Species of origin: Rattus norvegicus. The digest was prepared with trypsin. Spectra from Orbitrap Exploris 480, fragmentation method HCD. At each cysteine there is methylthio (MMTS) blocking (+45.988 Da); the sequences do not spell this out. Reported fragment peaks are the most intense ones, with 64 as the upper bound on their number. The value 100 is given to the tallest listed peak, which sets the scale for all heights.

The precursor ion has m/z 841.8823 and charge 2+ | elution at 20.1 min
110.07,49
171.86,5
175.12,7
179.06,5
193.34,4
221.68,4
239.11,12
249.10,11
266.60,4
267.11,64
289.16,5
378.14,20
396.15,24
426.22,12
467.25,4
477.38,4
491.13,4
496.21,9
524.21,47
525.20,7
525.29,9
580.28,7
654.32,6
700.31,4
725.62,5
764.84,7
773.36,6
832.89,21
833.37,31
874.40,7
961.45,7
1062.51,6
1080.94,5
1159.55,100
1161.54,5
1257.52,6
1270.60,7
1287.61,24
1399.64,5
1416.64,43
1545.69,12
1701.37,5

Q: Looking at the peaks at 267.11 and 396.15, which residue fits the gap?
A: The difference is 129.04, which corresponds to glutamate (E), residue mass 129.04.

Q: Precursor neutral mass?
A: 1681.750 Da, obtained as 2 × (m/z − 1.00728).

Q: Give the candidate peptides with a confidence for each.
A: HEEQPTSGYEVHNR
Certainty: 99%

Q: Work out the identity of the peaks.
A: 110.07 -> immonium H, 175.12 -> y1, 239.11 -> a2, 249.10 -> b2-H2O, 267.11 -> b2, 289.16 -> y2, 378.14 -> b3-H2O, 396.15 -> b3, 426.22 -> y3, 496.21 -> a4, 524.21 -> b4, 525.29 -> y4, 580.28 -> y10 2+, 700.31 -> y12-NH3 2+, 764.84 -> y13-NH3 2+, 773.36 -> y13 2+, 832.89 -> precursor-H2O 2+, 833.37 -> precursor-NH3 2+, 874.40 -> y7, 961.45 -> y8, 1062.51 -> y9, 1159.55 -> y10, 1257.52 -> b11, 1270.60 -> y11-NH3, 1287.61 -> y11, 1399.64 -> y12-NH3, 1416.64 -> y12, 1545.69 -> y13